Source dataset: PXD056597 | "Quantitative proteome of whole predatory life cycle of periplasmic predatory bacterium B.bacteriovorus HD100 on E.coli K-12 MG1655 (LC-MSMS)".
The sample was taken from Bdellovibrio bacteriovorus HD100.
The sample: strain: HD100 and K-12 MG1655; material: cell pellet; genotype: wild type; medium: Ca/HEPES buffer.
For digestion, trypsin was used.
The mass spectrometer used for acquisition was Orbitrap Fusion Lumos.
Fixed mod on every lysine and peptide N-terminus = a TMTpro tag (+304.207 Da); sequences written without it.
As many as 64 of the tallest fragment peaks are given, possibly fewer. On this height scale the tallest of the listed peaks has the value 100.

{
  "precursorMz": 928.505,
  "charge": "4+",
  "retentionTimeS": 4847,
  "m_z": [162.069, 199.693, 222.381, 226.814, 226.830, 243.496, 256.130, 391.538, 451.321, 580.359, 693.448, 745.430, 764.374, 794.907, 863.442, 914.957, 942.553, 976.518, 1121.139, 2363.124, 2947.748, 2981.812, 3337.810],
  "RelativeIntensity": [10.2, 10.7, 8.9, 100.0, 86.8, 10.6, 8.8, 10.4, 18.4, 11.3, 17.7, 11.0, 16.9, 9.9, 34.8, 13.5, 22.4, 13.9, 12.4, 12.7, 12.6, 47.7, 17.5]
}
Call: DGSEAVLYETTSGNVSEIKGPAGFIEK
Reliability: highly likely
Modified residues: only the fixed ones
Theoretical neutral mass: 3709.9872 Da
Share of listed intensity explained: 28%
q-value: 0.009
From protein: Chalcone isomerase domain-containing protein (Bd1761, Q6MM80)
Position in protein: 182-208
Precursor neutral mass: 3709.991 Da
Assigned peaks: y1 = 451.32, y2 = 580.36, y3 = 693.45, b5 = 764.37, b6 = 863.44, y12++ = 942.55, b7 = 976.52, y16++ = 1121.14